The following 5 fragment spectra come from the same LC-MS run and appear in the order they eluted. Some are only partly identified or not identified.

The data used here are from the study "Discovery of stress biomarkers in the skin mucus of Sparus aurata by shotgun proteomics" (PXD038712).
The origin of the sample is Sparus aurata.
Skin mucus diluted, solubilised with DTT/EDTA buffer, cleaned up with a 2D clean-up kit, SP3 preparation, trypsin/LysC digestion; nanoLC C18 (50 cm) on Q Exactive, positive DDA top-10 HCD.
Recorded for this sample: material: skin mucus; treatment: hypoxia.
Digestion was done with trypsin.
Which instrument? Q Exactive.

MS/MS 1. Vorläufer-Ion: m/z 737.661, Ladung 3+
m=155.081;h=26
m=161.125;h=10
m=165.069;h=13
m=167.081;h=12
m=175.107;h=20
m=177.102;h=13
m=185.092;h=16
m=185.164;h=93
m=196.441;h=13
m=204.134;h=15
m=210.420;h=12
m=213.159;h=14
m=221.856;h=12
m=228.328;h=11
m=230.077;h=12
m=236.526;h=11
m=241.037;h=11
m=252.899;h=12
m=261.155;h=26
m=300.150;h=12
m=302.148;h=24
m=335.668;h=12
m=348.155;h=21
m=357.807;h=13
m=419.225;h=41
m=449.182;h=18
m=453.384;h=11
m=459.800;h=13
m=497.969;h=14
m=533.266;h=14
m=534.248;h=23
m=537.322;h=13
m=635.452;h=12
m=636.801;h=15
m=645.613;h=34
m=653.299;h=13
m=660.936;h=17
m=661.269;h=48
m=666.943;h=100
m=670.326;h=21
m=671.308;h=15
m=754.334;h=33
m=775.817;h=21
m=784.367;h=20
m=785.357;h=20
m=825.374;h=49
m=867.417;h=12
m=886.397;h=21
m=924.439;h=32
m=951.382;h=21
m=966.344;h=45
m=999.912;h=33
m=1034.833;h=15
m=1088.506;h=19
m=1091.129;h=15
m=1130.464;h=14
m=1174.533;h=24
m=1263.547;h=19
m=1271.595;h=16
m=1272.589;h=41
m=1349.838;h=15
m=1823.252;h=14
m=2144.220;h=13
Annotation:
| m/z | ion |
|---|---|
| 204.134 | y2 +GK |
| 261.155 | y3 +G |
| 419.225 | y5 +GT |
| 533.266 | y6 +N |
| 670.326 | y7 +H |
| 335.668 | y7²⁺ |
| 785.357 | y8 +N(deam) |
| 886.397 | y9 +T |
| 775.817 | y15²⁺ |
| 951.382 | y18²⁺ +GFM(ox) |
| 999.912 | y19²⁺ +P |
| 666.943 | y19³⁺ |
| 213.159 | b2 +VI |
| 653.299 | y7-NH3 |
| 185.164 | a2 |
| 230.077 | int GGD |
| 302.148 | int PGF |
| 449.182 | int PGFM(ox) |
Ranked matches:
#1 VIPGFM(ox)C(cam)QGGDFTN(deam)HNGTGGK, toss-up, 50%
#2 VIPGFM(ox)C(cam)QGGDFTNHN(deam)GTGGK, toss-up, 40%
Positional isomers that this scan does not fully resolve.

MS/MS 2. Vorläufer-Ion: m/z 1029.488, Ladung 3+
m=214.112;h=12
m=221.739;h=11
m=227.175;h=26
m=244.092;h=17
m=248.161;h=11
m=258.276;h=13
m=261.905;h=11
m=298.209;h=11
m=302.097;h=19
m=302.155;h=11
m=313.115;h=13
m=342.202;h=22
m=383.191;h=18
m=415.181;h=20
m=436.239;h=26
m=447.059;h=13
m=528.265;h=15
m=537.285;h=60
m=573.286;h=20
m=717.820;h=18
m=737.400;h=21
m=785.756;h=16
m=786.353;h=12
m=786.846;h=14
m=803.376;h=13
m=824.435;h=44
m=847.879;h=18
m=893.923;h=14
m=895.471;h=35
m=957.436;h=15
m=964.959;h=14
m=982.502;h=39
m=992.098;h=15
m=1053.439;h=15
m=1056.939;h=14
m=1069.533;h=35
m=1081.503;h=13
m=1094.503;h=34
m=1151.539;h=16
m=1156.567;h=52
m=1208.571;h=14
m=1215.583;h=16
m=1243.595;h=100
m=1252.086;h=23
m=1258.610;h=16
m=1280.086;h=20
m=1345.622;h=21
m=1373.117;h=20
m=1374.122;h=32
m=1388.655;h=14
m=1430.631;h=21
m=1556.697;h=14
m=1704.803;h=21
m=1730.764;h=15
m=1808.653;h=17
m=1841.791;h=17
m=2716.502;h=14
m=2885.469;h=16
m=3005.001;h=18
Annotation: no ion series assigned
Ranked matches: unidentified

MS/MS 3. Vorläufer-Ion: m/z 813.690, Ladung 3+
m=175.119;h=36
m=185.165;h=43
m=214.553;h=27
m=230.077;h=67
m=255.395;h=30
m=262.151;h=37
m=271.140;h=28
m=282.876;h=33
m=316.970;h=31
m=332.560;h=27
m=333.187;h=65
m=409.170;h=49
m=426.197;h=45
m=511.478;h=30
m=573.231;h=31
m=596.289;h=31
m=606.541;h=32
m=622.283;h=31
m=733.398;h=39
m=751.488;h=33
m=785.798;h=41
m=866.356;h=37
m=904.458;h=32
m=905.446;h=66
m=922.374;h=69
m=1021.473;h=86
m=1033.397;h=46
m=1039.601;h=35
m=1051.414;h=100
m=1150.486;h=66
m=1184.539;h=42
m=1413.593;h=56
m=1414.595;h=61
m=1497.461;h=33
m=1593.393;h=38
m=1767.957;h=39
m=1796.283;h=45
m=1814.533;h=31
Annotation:
| m/z | ion |
|---|---|
| 175.119 | y1 +R |
| 262.151 | y2 +S |
| 922.374 | y8 |
| 1051.414 | y9 +E |
| 1150.486 | y10 +V |
| 230.077 | b2 +DN |
| 1033.397 | y9-H2O |
| 426.197 | b4-H2O |
Ranked matches:
#1 DNLTLWTSDNQVEGEDTEESR as its M+1 isotope, very likely, 85%
Monoisotopic mass: 2437.0517 Da
Intensity explained: 28%
Residues whose order the peaks leave open: D1-N2, L3-Q11, G14-E19

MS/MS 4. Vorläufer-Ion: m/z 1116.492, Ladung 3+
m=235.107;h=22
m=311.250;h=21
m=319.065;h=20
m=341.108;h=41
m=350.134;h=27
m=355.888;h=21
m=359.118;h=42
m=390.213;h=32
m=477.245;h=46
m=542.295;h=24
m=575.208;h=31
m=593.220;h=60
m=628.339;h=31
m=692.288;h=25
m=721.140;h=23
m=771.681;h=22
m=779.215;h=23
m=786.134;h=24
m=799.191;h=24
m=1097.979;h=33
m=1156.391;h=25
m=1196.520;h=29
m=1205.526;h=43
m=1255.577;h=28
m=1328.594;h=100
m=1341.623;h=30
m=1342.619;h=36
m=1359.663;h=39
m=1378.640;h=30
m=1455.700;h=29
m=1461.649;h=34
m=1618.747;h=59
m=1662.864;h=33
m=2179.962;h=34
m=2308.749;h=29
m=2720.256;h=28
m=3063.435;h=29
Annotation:
| m/z | ion |
|---|---|
| 390.213 | y3 +WGK |
| 477.245 | y4 +S |
| 1359.663 | y13 |
| 1618.747 | y16 +GSD |
| 1097.979 | y21²⁺ |
| 1205.526 | y23²⁺ +NT |
| 1328.594 | y25²⁺ +FV |
| 359.118 | b4 |
| 593.220 | b6 +YA |
| 692.288 | b7 +V |
| 1196.520 | y23-H2O²⁺ |
| 341.108 | b4-H2O |
| 575.208 | b6-H2O |
| 235.107 | int YA |
| 350.134 | int ADY |
Ranked matches:
#1 N(deam)GADYAVFVNTGQEFDGSDSGARPDEAVSWGK, very likely, 85%
Monoisotopic mass: 3346.4651 Da
Intensity explained: 51%
Residues whose order the peaks leave open: N1-D4, Y5-A6, F8-V9, N10-T11, G12-D16, G17-D19, S20-V28, W30-K32

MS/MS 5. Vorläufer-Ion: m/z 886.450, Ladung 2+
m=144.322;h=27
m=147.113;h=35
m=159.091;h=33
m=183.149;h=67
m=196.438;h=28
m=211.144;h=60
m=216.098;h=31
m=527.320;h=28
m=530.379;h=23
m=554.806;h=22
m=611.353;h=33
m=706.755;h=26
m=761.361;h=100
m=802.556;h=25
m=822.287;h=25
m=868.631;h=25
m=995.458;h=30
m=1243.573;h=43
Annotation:
| m/z | ion |
|---|---|
| 147.113 | y1 +K |
| 761.361 | y6 |
| 995.458 | y8 +SF |
| 1243.573 | y10 +TF |
| 211.144 | b2 +LP |
| 611.353 | b6-H2O |
| 183.149 | a2 |
Ranked matches:
#1 LPLGFTFSFPC(cam)QQTK as its M+1 isotope, very likely, 90%
Monoisotopic mass: 1769.8811 Da
Intensity explained: 56%
Residues whose order the peaks leave open: L1-P2, L3-F5, T6-F7, S8-F9, P10-T14